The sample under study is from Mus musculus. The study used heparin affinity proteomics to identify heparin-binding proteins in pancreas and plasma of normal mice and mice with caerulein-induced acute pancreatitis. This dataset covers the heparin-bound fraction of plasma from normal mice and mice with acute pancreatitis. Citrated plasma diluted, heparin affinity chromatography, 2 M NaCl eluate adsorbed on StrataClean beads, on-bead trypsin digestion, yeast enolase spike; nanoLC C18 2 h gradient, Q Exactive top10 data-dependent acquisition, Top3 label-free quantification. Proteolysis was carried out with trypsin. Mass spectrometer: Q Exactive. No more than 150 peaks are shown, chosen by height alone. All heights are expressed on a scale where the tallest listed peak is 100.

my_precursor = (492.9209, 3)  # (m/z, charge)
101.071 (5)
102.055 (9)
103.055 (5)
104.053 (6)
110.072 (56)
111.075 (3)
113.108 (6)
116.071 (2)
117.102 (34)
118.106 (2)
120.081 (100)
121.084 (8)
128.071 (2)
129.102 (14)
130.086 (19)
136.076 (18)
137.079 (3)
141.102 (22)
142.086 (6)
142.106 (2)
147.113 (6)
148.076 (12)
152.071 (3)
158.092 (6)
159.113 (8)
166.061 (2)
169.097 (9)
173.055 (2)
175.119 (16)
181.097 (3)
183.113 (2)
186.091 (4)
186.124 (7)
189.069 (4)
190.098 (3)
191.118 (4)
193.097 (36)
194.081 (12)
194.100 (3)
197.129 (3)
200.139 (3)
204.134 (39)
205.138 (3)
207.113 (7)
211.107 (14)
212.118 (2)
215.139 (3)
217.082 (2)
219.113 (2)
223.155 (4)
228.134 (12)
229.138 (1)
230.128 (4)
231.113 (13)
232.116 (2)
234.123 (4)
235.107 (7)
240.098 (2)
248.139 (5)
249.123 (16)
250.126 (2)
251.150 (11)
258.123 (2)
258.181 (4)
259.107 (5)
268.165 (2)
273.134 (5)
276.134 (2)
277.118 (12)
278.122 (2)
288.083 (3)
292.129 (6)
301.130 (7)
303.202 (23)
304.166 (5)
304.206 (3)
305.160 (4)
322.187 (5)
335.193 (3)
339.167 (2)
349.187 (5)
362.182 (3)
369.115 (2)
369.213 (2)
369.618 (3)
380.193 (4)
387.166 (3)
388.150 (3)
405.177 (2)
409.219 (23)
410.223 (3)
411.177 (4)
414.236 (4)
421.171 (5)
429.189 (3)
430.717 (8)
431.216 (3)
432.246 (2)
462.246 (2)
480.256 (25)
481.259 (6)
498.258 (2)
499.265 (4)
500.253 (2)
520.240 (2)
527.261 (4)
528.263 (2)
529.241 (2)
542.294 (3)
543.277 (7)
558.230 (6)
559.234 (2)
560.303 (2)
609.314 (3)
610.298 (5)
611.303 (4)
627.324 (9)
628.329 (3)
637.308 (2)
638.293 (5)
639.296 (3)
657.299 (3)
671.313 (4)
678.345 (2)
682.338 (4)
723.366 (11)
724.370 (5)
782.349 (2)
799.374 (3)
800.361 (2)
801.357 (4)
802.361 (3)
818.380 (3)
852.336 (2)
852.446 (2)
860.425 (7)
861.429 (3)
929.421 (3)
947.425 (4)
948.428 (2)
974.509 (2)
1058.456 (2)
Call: VQFELHYQE[Carbamidomethyl]VK 0.30; else VQFELHYQEVK[Carbamidomethyl] 0.10; else something else 0.60
Localization is not certain.
Identified fragments for the leading candidate: 101.071 is Imm-Q | 102.055 is Imm-E | 110.072 is Imm-H | 111.075 is Imm-H M+1 | 120.081 is Imm-F | 121.084 is Imm-F M+1 | 129.102 is y1-H2O | 130.086 is y1-NH3 | 136.076 is Imm-Y | 137.079 is Imm-Y M+1 | 147.113 is y1 | 200.139 is a2 | 211.107 is b2-NH3 | 228.134 is b2 | 229.138 is b2 M+1 | 362.182 is internal-ELH-H2O | 380.193 is internal-ELH | 387.166 is internal-QFE-H2O | 405.177 is internal-QFE | 414.236 is y3-H2O | 429.189 is internal-HYQ | 430.717 is y6(2+) | 431.216 is y6(2+) M+1 | 432.246 is y3 | 527.261 is internal-FELH | 528.263 is internal-FELH M+1 | 542.294 is y4-H2O | 543.277 is y4-NH3 | 560.303 is y4 | 723.366 is y5 | 724.370 is y5 M+1 | 860.425 is y6 | 861.429 is y6 M+1